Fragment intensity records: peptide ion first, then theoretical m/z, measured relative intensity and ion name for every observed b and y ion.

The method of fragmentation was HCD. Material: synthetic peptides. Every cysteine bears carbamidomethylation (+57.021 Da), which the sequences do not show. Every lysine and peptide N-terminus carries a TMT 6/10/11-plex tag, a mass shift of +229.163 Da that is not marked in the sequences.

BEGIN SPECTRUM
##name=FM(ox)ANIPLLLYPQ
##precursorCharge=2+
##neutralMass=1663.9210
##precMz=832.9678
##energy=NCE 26
mz                   RelativeIntensity    Annotation
==============================================================
244.129              1.00                 y2+
1421.806             0.50                 b10+
822.438              0.45                 b5+
1258.743             0.27                 b9+
1032.575             0.19                 b7+
1145.659             0.17                 b8+
407.193              0.14                 y3+
147.076              0.06                 y1+
709.354              0.03                 b4+
END SPECTRUM

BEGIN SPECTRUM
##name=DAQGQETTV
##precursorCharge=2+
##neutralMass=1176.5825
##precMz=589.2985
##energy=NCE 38
mz                   RelativeIntensity    Annotation
==============================================================
544.293              1.00                 b3+
729.373              0.92                 b5+
858.415              0.74                 b6+
219.134              0.54                 y2+
601.314              0.49                 b4+
416.234              0.39                 b2+
345.197              0.18                 b1+
959.463              0.13                 b7+
118.086              0.09                 y1+
END SPECTRUM

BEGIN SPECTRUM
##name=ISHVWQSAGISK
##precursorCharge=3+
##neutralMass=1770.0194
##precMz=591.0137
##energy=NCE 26
mz                   RelativeIntensity    Annotation
==============================================================
490.779              1.00                 b6++
633.413              0.89                 y4+
463.308              0.77                 y2+
598.325              0.73                 b9++
791.482              0.72                 y6+
666.414              0.56                 b4+
534.295              0.40                 b7++
426.750              0.37                 b5++
704.450              0.36                 y5+
567.345              0.30                 b3+
576.392              0.22                 y3+
569.814              0.21                 b8++
376.276              0.20                 y1+
852.493              0.20                 b5+
919.541              0.20                 y7+
333.710              0.19                 b4++
654.867              0.17                 b10++
284.176              0.10                 b3++
553.314              0.09                 y8++
698.383              0.07                 b11++
460.274              0.05                 y7++
980.552              0.04                 b6+
1105.620             0.04                 y8+
352.729              0.01                 y5++
430.286              0.01                 b2+
END SPECTRUM

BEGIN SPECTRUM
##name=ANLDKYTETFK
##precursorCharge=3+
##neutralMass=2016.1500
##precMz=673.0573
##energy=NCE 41
mz                   RelativeIntensity    Annotation
==============================================================
643.361              1.00                 b4+
376.276              0.71                 y1+
415.250              0.54                 b2+
624.392              0.43                 y3+
301.207              0.42                 b1+
523.344              0.33                 y2+
854.482              0.32                 y5+
687.905              0.24                 y7++
528.334              0.20                 b3+
697.390              0.19                 b8++
753.434              0.18                 y4+
1017.545             0.18                 y6+
500.813              0.14                 b5++
582.345              0.10                 b6++
747.914              0.09                 b9++
632.869              0.08                 b7++
858.982              0.05                 y10++
745.419              0.04                 y8++
821.448              0.04                 b10++
801.961              0.03                 y9++
1163.682             0.02                 b6+
END SPECTRUM